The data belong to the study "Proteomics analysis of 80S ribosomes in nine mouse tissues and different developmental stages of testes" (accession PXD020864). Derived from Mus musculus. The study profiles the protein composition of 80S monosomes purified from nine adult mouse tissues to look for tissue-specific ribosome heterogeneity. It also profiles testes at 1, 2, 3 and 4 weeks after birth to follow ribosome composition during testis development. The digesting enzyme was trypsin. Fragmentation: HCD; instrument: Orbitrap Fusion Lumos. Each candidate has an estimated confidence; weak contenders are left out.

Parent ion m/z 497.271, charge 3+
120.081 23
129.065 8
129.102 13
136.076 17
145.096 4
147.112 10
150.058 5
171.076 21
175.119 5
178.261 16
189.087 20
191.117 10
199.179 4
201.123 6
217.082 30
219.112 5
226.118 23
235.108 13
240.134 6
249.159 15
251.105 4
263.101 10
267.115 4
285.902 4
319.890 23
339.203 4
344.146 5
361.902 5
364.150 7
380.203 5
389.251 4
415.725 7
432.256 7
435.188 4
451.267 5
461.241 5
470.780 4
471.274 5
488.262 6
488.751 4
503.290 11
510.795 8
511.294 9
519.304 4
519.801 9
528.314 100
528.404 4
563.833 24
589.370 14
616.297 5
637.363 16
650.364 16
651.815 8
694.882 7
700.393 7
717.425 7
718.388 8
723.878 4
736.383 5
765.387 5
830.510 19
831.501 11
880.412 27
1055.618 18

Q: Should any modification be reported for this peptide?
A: No, none to report.

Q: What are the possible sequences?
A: TDFAPQLQSLNKK (99%)

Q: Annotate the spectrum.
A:
y(9)++	528.314
b(2)+	217.082
y(10)++	563.833
int. PQ	226.118
F immonium	120.081
a(2)+	189.087
y(7)+	830.510
y(9)+	1055.618
y(11)++	637.363
y(5)+	589.370
y(1)-H2O+	129.102
int. DF-CO	235.108
int. DF	263.101
y(1)+	147.112
int. FA-CO	191.117
y(9)-NH3++	519.801
y(6)+	717.425
y(12)++	694.882
b(3)+	364.150
y(6)-NH3+	700.393
int. SL	201.123
y(8)-NH3++	471.274
int. FA	219.112
y(9)-H2O++	519.304
int. PQL	339.203
y(3)+	389.251
y(8)-H2O++	470.780
b(4)+	435.188

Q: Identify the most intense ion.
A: You are looking at y(9)++ at m/z 528.314, which corresponds to the last 9 residues (PQLQSLNKK), charge 2+.